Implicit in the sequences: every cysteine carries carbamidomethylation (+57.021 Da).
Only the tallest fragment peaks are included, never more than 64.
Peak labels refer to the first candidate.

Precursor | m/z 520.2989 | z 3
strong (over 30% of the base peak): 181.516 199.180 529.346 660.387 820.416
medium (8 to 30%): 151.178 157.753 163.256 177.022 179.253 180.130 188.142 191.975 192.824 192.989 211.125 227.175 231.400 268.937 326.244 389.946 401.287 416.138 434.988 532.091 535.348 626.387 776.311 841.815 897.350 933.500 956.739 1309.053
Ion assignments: y3+ 401.29; y4+ 529.35; y5+ 660.39; y6+ 820.42; y7+ 933.50; b2+ 227.18; b3+ 326.24; b6+ 626.39; a2+ 199.18
Likeliest peptide: LIVATQLCMQILR, 0.99
Modified residues: only the fixed ones
Calculated mass: 1557.8735 Da
Error: +0.9 ppm
Observed mass: 1557.875 Da

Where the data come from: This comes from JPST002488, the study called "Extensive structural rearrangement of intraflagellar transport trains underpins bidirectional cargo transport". Sample organism: Chlamydomonas reinhardtii. The study determines the structure of retrograde intraflagellar transport trains in Chlamydomonas cilia using cryo-electron tomography and in situ cross-linking mass spectrometry. Cilia from a temperature-sensitive dynein-2 mutant, shifted to the restrictive temperature to enrich retrograde trains, were cross-linked with DSSO during deciliation. Size-exclusion fractions of the digest were analysed by LC-MS in two independent preparations. Deciliated cilia cross-linked in situ with 1 mM DSSO, acetone precipitated, reduced, alkylated, digested with trypsin/LysC, C18 desalted, fractionated by Superdex 30 size exclusion chromatography; Orbitrap Eclipse LC-MS with FAIMS at several compensation voltages. Sample details: strain: CC-4422 (dhc1b-3, mt+); genotype: dhc1b-3 temperature-sensitive dynein-2 heavy chain mutant; material: cilia; treatment: 34 °C for 10 hours, in situ DSSO cross-linking; medium: Tris-acetate-phosphate (TAP); extract: DSSO cross-linked peptides, size exclusion chromatography fraction; fraction: SEC C4. The sample was digested using trypsin. Spectra from Orbitrap Eclipse.